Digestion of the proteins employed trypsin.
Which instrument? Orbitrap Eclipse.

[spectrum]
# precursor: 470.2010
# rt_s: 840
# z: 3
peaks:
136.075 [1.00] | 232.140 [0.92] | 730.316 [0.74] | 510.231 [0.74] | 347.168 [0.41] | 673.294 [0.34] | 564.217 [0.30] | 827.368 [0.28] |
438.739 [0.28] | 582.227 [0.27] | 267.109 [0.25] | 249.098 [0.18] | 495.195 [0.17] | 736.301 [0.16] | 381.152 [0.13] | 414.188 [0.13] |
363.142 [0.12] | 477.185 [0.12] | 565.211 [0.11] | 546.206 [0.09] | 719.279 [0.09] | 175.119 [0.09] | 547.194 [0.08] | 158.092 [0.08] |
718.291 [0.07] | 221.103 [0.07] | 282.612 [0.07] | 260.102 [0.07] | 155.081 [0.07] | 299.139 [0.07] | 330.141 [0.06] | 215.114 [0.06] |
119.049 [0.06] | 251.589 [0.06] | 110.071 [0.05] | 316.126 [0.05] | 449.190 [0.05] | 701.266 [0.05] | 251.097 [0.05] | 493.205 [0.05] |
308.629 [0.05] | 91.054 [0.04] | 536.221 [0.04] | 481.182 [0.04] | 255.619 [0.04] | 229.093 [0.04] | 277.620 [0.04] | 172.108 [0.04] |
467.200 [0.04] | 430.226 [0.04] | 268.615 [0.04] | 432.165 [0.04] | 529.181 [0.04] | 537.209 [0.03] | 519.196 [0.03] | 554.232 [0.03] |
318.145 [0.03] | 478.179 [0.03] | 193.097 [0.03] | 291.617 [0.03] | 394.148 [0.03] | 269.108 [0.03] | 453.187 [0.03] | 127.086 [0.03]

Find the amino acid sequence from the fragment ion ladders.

Precursor neutral mass is 1407.581 Da (m/z 470.2010, charge state 3+).

We read the y series from the C-terminus, starting from water plus a proton (19.018):
y1 175.119: +156.101 = R
y2 232.140: +57.021 = G
y3 347.168: +115.028 = D
y4 510.231: +163.063 = Y
y5 673.294: +163.063 = Y
y6 730.316: +57.022 = G
y7 827.368: +97.052 = P
End of the y ladder to MH+: 581.22 = residues not identified by this step

The b series is read from the N-terminus and starts from a proton (1.007):
b2 267.109: +266.102 = a gap, perhaps E + H
b3 381.152: +114.043 = N
b4 495.195: +114.043 = N
b5 582.227: +87.032 = S
b7 736.301: +154.074 = a gap, perhaps G + P

From these steps alone: <gap 266.102>NNSPGYYDGR.

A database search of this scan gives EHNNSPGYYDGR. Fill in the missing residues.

EH weighs 266.102, for the gap of 266.102.
The whole peptide comes to 1407.580 Da, against 1407.581 measured.

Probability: 99%
Assigned peaks: 175.119: y1, 232.140: y2, 347.168: y3, 510.231: y4, 255.619: y4++, 673.294: y5, 730.316: y6, 827.368: y7, 414.188: y7++, 267.109: b2, 381.152: b3, 495.195: b4, 582.227: b5, 291.617: b5++, 736.301: b7, 158.092: y1-NH3, 215.114: y2-NH3, 330.141: y3-NH3, 493.205: y4-NH3, 449.190: y8-NH3++, 249.098: b2-H2O, 363.142: b3-H2O, 477.185: b4-H2O, 564.217: b5-H2O, 282.612: b5-H2O++, 718.291: b7-H2O, 719.279: b7-NH3, 467.200: a4, 554.232: a5, 127.086: int PG-CO, 155.081: int PG, 229.093: int NN, 316.126: int NNS, 318.145: int PGY, 453.187: int HNNS, 110.071: immonium H, 136.075: immonium Y